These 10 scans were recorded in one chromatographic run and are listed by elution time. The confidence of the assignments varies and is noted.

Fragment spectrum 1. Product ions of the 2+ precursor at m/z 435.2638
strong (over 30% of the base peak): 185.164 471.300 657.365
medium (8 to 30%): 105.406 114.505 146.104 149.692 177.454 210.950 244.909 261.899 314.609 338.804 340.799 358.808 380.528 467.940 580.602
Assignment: LVGEPAKR
Assignment confidence: possible
Runners-up: none close
Peak annotations: 185.164: a2, 471.300: y4, 657.365: y6

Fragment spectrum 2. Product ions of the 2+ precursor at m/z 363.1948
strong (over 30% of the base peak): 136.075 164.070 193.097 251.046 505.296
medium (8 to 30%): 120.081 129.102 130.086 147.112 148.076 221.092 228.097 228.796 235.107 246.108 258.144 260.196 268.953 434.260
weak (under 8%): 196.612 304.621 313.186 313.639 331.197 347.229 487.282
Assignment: GYASSIK
Assignment confidence: probable
Runners-up: none close
Modified residues: none
Theoretical neutral mass: 724.3756 Da
Intensity explained: 68%
Peak annotations: 129.102: y1-H2O, 130.086: y1-NH3, 136.075: imm(Y), 147.112: y1, 193.097: a2, 221.092: b2, 228.097: internal-ASS-H2O, 235.107: internal-YA, 246.108: internal-ASS, 260.196: y2, 347.229: y3, 434.260: y4, 487.282: y5-H2O, 505.296: y5

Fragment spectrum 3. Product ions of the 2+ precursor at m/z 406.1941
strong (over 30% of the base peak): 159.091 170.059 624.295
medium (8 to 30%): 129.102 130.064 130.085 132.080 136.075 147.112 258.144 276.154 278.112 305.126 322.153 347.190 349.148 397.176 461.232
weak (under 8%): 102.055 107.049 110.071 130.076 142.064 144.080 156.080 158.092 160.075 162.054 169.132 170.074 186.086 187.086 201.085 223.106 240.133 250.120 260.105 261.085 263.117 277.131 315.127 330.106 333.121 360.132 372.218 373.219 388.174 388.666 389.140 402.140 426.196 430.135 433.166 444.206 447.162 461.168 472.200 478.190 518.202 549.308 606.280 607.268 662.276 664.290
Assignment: not identified

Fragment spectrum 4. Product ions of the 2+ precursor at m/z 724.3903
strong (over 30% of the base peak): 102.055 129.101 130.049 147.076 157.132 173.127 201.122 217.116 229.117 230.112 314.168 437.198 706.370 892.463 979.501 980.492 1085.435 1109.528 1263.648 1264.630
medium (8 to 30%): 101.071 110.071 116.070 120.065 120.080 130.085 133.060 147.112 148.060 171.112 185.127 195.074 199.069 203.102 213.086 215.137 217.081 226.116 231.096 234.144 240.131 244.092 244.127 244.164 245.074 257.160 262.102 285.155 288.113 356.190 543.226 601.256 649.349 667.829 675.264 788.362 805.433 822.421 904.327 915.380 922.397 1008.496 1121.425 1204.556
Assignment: AIGGGLSSVGGGSSTIK
Assignment confidence: confident
Runners-up: none close
Modified residues: none
Theoretical neutral mass: 1446.7678 Da
Intensity explained: 31%
Peak annotations: 129.101: y1-H2O, 130.085: y1-NH3, 147.112: y1, 157.132: a2, 185.127: b2, 226.116: internal-SVG-H2O, 244.127: internal-SVG, 285.155: internal-IGGG, 356.190: b5, 649.349: y7, 706.370: y8, 805.433: y9, 892.463: y10, 979.501: y11, 1263.648: y15

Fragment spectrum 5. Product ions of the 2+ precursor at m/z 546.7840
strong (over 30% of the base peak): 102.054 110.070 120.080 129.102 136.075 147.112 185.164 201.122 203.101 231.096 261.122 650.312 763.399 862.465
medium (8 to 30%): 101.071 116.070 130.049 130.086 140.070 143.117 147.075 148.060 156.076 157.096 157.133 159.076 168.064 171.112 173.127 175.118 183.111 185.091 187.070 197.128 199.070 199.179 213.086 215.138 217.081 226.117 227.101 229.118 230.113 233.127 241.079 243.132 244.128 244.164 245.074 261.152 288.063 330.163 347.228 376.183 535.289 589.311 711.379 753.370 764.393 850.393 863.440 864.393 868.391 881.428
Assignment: TEVLDGMTVK
Assignment confidence: probable
Runners-up: none close
Modified residues: none
Theoretical neutral mass: 1091.5533 Da
Intensity explained: 37%
Peak annotations: 102.054: imm(E), 129.102: y1-H2O, 130.086: y1-NH3, 147.112: y1, 203.101: a2, 213.086: b2-H2O, 231.096: b2, 330.163: b3, 347.228: y3, 535.289: y5, 650.312: y6, 763.399: y7, 862.465: y8

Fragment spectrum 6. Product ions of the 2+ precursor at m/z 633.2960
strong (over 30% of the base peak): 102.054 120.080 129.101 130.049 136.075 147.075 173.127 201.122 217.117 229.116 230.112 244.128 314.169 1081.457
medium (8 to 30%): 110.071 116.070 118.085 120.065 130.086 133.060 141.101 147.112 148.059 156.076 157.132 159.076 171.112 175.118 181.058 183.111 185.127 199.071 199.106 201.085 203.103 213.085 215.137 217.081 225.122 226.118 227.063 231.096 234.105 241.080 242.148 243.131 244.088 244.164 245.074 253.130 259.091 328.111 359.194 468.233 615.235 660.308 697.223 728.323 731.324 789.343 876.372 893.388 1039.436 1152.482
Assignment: LAGMSQEDWTK
Assignment confidence: probable
Runners-up: none close
Modified residues: none
Theoretical neutral mass: 1264.5758 Da
Intensity explained: 23%
Peak annotations: 102.054: imm(E), 129.101: y1-H2O, 130.086: y1-NH3, 147.112: y1, 157.132: a2, 185.127: b2, 242.148: b3, 789.343: y6-NH3, 876.372: y7-NH3, 893.388: y7, 1081.457: y9, 1152.482: y10

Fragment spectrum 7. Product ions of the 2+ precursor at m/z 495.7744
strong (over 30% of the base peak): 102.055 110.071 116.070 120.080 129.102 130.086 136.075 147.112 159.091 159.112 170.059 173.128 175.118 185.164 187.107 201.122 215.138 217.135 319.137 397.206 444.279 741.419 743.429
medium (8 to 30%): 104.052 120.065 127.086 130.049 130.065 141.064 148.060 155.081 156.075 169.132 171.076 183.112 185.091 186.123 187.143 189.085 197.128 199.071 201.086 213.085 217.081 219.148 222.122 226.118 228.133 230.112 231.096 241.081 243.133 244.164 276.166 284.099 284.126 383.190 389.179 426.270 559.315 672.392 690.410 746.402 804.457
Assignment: WNFVPTVK
Assignment confidence: likely
Runners-up: none close
Peak annotations: 120.080: imm(F), 129.102: y1-H2O, 130.086: y1-NH3, 147.112: y1, 159.091: imm(W), 284.099: b2-NH3, 426.270: y4-H2O, 444.279: y4, 690.410: y6, 804.457: y7

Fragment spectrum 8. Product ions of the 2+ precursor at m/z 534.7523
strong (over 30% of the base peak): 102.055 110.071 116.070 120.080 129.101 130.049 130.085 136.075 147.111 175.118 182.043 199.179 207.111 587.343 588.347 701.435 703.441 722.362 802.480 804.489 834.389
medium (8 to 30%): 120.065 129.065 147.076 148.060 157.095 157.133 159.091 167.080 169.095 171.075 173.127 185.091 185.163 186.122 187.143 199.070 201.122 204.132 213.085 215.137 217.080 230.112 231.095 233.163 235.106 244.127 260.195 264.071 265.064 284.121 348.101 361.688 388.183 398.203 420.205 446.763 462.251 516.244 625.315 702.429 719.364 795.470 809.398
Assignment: SFDWLTDGK
Assignment confidence: likely
Runners-up: none close
Peak annotations: 120.080: imm(F), 129.101: y1-H2O, 130.085: y1-NH3, 147.111: y1, 159.091: imm(W), 186.122: y2-H2O, 204.132: y2, 207.111: a2, 235.106: b2, 420.205: y4, 516.244: internal-DWLT, 719.364: y6, 834.389: y7

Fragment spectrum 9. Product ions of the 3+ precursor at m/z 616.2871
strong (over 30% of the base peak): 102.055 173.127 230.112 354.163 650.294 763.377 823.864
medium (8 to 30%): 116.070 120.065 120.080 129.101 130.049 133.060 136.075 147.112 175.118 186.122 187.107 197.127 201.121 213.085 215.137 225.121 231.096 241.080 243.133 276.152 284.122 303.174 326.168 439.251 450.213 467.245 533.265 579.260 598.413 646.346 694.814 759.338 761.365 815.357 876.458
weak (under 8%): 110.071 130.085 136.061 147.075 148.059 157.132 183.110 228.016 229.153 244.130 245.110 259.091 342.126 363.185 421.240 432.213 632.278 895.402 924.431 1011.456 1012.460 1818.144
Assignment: none found

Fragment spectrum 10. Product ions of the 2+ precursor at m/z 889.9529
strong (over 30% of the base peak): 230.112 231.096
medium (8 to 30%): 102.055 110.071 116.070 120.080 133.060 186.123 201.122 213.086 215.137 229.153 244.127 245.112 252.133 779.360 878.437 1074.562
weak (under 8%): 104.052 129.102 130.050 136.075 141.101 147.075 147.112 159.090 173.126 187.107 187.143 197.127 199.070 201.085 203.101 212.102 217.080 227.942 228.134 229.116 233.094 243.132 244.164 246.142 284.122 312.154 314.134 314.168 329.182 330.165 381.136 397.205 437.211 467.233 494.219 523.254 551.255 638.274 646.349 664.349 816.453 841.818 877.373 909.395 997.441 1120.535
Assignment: no confident match

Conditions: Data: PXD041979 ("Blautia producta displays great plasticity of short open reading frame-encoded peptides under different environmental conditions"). Species: Blautia producta ATCC 27340 = DSM 2950. Cells were lysed by freeze-thaw in guanidine buffer. Large proteins were depleted by ACN precipitation with NaCl/TFA (acidic) or TEAB (basic). Samples were trypsin-digested for bottom-up C18 nanoLC-MS/MS (Q Exactive Plus, DDA HCD) or run intact by top-down C4 LC-FAIMS-MS/MS (Orbitrap Fusion Lumos). Sample conditions: strain: DSM 2950; genome: CP039126; material: cells; time: exponential phase; medium: YCFA; extract: low-molecular-weight fraction, basic depletion (ACN/TEAB). Digestion enzyme: trypsin. Fragmentation = HCD.